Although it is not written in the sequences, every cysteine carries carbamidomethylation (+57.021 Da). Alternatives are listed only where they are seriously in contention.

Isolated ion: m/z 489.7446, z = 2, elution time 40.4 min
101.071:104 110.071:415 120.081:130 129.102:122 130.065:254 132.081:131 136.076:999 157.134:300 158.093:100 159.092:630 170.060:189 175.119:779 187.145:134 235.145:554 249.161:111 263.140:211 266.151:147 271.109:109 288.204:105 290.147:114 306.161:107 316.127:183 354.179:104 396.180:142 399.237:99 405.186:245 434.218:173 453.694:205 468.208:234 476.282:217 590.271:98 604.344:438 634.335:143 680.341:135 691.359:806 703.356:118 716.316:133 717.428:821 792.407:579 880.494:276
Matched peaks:
101.071: immonium Q
158.093: y1-NH3
159.092: immonium W
175.119: y1
306.161: y2
434.218: y3
634.335: y5
691.359: y6
792.407: y7
Sequence: WTGSLQMR
Conf.: high
Close rivals: n/a
Elemental formula: C42H67N13O12S
Theoretical neutral mass: 977.4753 Da
Share of listed intensity explained: 31%
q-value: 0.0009
Protein: Alpha-1-antichymotrypsin (SERPINA3, A0A6J2AZ20)
Location: 297-304
Protein's organism: Zalophus californianus
Precursor neutral mass: 977.475 Da
Order taken from the database: S4-L5

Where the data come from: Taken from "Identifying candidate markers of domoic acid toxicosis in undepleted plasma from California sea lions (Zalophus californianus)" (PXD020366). Species of origin: Zalophus californianus. Conditions of this sample: material: plasma, undepleted. Cleaved with trypsin. Mass spectrometer: Orbitrap Fusion Lumos.